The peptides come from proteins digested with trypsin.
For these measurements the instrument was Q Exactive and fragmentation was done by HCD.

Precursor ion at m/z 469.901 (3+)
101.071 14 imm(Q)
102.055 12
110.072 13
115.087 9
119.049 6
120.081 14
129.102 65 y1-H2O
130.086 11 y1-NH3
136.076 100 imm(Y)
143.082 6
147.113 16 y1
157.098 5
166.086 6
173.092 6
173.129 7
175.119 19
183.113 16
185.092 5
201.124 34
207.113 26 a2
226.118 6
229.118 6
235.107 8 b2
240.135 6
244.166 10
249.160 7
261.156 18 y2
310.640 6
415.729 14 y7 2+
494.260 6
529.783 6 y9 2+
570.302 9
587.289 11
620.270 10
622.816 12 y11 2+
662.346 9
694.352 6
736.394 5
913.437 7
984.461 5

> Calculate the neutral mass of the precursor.
Using (m/z − 1.00728) × 3, the mass is 1406.681 Da.

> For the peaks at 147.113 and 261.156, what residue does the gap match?
The gap equals 114.043 and corresponds to asparagine (N), which has a residue mass of 114.043.

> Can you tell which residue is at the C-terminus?
Lysine [K].

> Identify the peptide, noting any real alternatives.
YADIDIRGQDNK (99%)

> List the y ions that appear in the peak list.
y1, y2, y7, y9 and y11.

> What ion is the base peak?
The peak at m/z 136.076 belongs to imm(Y), i.e. the immonium ion of tyrosine.

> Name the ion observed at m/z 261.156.
The peak at m/z 261.156 is y2: the last 2 residues (NK), charge 1+.